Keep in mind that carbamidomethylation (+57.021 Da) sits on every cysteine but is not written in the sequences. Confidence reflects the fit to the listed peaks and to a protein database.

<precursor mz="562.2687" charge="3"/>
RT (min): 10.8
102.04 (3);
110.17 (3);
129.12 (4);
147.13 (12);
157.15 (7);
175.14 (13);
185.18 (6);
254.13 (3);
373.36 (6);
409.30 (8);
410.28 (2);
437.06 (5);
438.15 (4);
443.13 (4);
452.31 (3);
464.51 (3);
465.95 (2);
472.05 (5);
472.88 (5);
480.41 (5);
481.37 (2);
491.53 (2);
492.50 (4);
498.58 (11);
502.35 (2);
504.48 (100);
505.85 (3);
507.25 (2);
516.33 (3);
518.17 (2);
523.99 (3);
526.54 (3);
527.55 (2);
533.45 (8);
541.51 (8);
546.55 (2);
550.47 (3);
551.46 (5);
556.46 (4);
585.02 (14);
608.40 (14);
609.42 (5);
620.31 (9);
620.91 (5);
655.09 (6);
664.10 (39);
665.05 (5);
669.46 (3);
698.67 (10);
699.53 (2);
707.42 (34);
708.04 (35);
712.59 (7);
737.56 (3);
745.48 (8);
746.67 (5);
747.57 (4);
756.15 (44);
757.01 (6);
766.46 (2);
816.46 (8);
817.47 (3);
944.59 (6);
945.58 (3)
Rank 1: SSPSSASHQAHGAAPHR
Confidence in the match: firm, 99%
Modified residues: none
Calculated monoisotopic mass: 1683.7826 Da
Bond coverage: 12 of 16
Species: Toxoplasma gondii
Fragment annotation: {"y15^3 or b16^3": 504.48, "y15^2 or b16^2": 756.15, "y13^2": 664.10, "y14^2": 707.42, "y11^2": 585.02, "y6": 608.40, "y1 or b2": 175.14, "a2": 147.13, "y14-18^2": 698.67, "y12^2": 620.31, "y8": 816.46, "y16^3 or y5-18": 533.45, "y7": 745.48, "y10^2": 541.51, "y3": 409.30, "y9": 944.59, "y4": 480.41, "y5": 551.46, "y6 isotope": 609.42, "y8 isotope": 817.47, "imm H": 110.17, "b3-18": 254.13, "y9 isotope": 945.58, "y3 isotope": 410.28, "y4 isotope": 481.37}

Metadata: The sample was prepared from Toxoplasma gondii. Proteins were digested with trypsin. Instrument = Orbitrap Eclipse. Fragment m/z values are accurate only to about 0.5.